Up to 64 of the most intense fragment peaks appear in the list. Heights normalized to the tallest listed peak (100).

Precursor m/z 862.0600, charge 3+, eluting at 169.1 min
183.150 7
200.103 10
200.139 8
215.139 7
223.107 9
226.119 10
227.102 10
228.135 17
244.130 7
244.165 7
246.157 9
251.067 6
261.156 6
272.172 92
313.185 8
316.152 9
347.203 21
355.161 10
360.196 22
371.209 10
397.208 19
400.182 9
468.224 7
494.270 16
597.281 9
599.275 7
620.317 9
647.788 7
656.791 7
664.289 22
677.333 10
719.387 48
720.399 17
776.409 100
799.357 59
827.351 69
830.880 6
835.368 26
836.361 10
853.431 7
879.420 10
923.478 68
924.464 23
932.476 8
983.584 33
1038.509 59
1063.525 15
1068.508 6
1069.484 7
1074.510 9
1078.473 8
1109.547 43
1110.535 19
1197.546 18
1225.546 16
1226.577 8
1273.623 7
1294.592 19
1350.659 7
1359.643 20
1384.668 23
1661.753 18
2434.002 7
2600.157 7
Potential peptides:
1. FMRDNYPPGFSYADFGPQFTAR | 0.99
Modified residues: none
Backbone bonds with an ion: 14 of 21
Precursor neutral mass: 2583.158 Da
Peaks accounted for: [(226.119, "internal-PQ"), (246.157, "y2"), (347.203, "y3"), (360.196, "y6²⁺"), (494.270, "y4"), (647.788, "b11-H2O²⁺"), (656.791, "b11²⁺"), (664.289, "b5"), (719.387, "y6"), (776.409, "y7"), (799.357, "a6"), (827.351, "b6"), (830.880, "y15²⁺"), (879.420, "y16²⁺"), (923.478, "y8"), (1038.509, "y9"), (1078.473, "b9"), (1109.547, "y10"), (1225.546, "b10"), (1294.592, "b11-H2O"), (1359.643, "y12")]

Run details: Sample from Homo sapiens. Recorded for this sample: material: colon mucosa biopsy (sigmoid); clinical group: ulcerative colitis (non-inflamed tissue); method: nanoLC C18, Q Exactive Plus, positive DDA, label-free. Protein cleavage by trypsin. Spectra were acquired by HCD fragmentation.